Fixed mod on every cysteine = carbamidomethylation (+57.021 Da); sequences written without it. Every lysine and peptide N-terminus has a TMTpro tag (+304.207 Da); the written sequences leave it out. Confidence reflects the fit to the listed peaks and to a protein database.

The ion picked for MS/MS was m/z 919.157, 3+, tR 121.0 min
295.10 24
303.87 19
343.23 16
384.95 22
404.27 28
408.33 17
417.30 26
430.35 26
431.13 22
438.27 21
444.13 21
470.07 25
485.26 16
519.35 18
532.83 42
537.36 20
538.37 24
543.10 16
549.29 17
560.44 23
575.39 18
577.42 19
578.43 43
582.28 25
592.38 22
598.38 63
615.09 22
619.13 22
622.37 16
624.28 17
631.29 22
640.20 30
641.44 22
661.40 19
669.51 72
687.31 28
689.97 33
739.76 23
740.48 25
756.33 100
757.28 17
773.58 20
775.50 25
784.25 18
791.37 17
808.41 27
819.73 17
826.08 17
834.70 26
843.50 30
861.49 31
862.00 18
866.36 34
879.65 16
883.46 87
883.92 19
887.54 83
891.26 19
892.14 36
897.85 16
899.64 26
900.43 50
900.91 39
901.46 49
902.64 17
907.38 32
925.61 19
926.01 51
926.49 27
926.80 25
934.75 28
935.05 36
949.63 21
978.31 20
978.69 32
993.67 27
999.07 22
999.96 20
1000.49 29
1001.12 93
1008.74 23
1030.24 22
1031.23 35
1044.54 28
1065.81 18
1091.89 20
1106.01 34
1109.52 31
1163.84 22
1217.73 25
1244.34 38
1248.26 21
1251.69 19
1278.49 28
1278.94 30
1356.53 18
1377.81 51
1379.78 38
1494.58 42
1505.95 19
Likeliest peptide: ALFTDLVVDVQDTFMSAM(ox)K
Confidence: low, 45%
Measured neutral mass: 2754.449 Da
Peak labels:
598.38  y2 +M(ox)K
669.51  y3 +A
756.33  y4 +S
887.54  y5 +M
739.76  y10++
1163.84  b8
1278.94  b9 +D
640.20  b9++
1377.81  b10 +V
1505.95  b11 +Q
861.49  b13++ +DT
935.05  b14++ +F
1000.49  b15++ +M
926.01  b14-H2O++
757.28  y4 iso1

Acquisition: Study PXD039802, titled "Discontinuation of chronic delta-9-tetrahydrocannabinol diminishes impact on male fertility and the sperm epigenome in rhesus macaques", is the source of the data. Sample species: Macaca mulatta. Digestion: trypsin. MS/MS acquired on Orbitrap Fusion. The fragment scans are low resolution (about ±0.5 m/z).